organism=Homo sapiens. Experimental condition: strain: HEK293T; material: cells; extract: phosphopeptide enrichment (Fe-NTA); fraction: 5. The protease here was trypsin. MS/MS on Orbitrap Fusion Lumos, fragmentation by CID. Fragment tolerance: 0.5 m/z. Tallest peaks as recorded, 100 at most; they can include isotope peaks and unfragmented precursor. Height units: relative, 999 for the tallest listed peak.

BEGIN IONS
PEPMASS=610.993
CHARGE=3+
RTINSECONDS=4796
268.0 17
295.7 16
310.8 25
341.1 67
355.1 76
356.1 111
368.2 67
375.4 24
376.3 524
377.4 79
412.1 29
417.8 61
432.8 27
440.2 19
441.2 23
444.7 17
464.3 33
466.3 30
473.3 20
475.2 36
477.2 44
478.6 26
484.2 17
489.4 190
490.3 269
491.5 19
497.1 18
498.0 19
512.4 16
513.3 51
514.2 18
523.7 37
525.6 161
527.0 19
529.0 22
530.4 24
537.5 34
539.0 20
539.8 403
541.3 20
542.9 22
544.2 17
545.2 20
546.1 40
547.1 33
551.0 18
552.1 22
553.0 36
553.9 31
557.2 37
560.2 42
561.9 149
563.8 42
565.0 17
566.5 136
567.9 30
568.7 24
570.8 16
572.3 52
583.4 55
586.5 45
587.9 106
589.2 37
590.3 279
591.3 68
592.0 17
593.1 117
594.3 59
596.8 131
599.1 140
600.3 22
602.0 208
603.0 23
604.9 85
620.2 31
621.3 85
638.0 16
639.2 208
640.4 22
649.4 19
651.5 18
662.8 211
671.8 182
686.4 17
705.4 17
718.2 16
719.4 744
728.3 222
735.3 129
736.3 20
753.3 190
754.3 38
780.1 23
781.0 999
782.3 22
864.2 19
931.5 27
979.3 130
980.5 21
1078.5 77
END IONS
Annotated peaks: y1 (376.3); y2 (489.4); y3 (590.3); y4 (753.3); y8 2+ (596.8); b3 (639.2); b6 (979.3); b6 2+ (490.3); b7 (1078.5); b7 2+ (539.8); b8 2+ (621.3); b9 2+ (671.8); b10 2+ (728.3); y4-H2O (735.3); y8-H2O 2+ (587.9); b3-H3PO4 (541.3); b6-H3PO4 2+ (441.2); b9-H2O 2+ (662.8); b10-H2O 2+ (719.4); y1 isotope (377.4); y3 isotope (591.3); y4 isotope (754.3)
Sequences that fit:
1. [TMT6plex]-S[Phospho]ELPQDVYTIK[TMT6plex] (0.99)
Modifications: a TMT 6/10/11-plex tag on the N-terminus, phosphorylation on S1 and a TMT 6/10/11-plex tag on K11
Formula: C74[13C]8H134N15[15N]2O27P
Calculated monoisotopic mass: 1829.9582 Da
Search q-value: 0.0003
Source protein: Serine/threonine-protein phosphatase 2A 56 kDa regulatory subunit delta isoform (PPP2R5D, Q14738)
Residues: 573-583
Protein's organism: Homo sapiens
Measured neutral mass: 1829.957 Da